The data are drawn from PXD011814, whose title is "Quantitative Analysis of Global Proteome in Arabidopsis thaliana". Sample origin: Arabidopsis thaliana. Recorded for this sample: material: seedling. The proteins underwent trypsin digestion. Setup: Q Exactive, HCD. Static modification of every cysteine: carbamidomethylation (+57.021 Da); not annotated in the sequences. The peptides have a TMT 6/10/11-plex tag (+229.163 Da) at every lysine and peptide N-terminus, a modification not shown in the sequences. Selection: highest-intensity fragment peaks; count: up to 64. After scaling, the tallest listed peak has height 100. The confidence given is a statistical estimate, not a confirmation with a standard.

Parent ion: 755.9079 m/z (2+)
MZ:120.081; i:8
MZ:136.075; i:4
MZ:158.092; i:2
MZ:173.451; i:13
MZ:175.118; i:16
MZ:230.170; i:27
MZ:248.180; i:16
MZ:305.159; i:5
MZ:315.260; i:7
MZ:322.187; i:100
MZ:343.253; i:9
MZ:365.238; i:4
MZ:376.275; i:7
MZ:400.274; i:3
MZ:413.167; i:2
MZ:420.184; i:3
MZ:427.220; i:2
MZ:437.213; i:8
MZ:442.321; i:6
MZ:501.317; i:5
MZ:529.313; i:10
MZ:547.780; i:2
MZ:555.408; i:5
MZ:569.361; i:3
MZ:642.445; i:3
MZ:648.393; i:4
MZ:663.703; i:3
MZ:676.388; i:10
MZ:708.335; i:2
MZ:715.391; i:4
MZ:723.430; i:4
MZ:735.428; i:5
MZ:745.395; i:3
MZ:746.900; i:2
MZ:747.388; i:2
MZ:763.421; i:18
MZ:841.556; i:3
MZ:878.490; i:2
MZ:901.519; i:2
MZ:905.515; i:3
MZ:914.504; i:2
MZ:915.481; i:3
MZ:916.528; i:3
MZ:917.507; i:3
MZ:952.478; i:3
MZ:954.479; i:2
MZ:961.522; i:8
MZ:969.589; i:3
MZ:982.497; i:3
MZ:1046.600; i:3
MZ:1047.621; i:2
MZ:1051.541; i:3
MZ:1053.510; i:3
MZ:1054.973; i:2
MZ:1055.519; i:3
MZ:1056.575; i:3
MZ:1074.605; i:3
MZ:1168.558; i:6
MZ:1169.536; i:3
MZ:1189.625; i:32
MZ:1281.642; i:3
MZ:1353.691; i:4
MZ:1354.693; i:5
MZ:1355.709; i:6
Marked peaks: 120.081 is Imm-F; 158.092 is y1-NH3; 175.118 is y1; 230.170 is tag ion; 305.159 is y2-NH3; 315.260 is a1; 322.187 is y2; 343.253 is b1; 400.274 is b2; 420.184 is y3-NH3; 427.220 is int. PTIN(+0.98); 437.213 is y3; 501.317 is a3; 529.313 is b3; 648.393 is a4; 676.388 is b4; 746.900 is parent-H2O(2+); 747.388 is parent-NH3(2+); 763.421 is b5; 961.522 is b7; 982.497 is y8; 1046.600 is a8; 1074.605 is b8; 1168.558 is y10; 1189.625 is b9
ID: LGEFSPTIN(+0.98)FR
Estimated confidence: firm, 99%
Modified residues: deamidation on N9 | Theoretical neutral mass: 1509.8030 Da | Precursor mass error: -1.2 ppm | Intensity explained: 66% | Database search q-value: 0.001 | From protein: Small ribosomal subunit protein uS19c (rps19, P56808) | Precursor neutral mass: 1509.801 Da | Order taken from the database: P6-T7